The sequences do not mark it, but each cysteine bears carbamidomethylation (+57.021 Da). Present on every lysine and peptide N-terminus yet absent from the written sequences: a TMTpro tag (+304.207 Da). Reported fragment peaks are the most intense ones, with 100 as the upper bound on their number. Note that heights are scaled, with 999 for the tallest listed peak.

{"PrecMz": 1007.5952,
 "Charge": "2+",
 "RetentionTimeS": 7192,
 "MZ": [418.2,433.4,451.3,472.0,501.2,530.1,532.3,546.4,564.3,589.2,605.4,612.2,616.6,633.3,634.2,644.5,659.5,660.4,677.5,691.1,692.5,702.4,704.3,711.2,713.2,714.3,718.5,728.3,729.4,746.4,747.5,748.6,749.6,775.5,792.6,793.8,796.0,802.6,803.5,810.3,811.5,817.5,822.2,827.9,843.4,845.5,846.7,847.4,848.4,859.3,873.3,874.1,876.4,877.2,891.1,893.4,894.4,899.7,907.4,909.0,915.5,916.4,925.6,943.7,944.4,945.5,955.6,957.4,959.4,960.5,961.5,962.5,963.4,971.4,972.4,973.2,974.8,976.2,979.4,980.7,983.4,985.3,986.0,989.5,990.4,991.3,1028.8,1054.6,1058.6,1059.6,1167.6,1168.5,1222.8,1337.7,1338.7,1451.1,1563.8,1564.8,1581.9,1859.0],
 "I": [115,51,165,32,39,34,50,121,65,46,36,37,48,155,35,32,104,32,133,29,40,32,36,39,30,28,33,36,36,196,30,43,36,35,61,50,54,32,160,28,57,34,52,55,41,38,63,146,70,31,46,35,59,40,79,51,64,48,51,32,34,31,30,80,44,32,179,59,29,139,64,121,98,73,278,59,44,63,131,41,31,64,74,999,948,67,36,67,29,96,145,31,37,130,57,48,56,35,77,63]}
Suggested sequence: QSNNVLVYDLLK (99%)
Chemical formula: C79[13C]14H154N18[15N]4O26
Explained intensity: 23%
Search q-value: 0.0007
Protein match: M-phase phosphoprotein 8 (MPHOSPH8, Q99549)
Protein positions: 709-720
Fragment ions:
  955.6 y5
  451.3 y1
  847.4 b5
  1167.6 y7
  960.5 b6
  677.5 y3
  1337.7 b9
  546.4 y2-18
  659.5 y3-18
  1059.6 b7
  1581.9 y11
  848.4 b5 isotope
  1054.6 y6
  961.5 b6 isotope
  792.6 y4
  1338.7 b9 isotope
  1563.8 b11
  1222.8 b8
  775.5 y4-17
  1168.5 y7 isotope

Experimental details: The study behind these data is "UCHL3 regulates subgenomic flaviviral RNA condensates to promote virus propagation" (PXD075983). In terms of species, the sample is from Homo sapiens. The study asks which host proteins associate with Zika virus subgenomic flaviviral RNA (sfRNA) during infection. HEK293 cells expressing a BoxB-tagged sfRNA or a control RNA motif together with the BASU biotin ligase were infected with Zika virus or mock-infected, and biotinylated proteins were captured on streptavidin and quantified by isobaric-labelled LC-MS/MS. Experimental condition: strain: HEK293; material: streptavidin pulldown of cell lysate; extract: biotinylated proteins (BASU proximity labelling, streptavidin enrichment); mixed conditions: ZIKV sfRNA-BoxB or control RNA motif, Zika virus or mock infection. Digestion: trypsin. Fragmentation by CID; spectra measured on Q Exactive HF. Fragment tolerance: 0.5 m/z.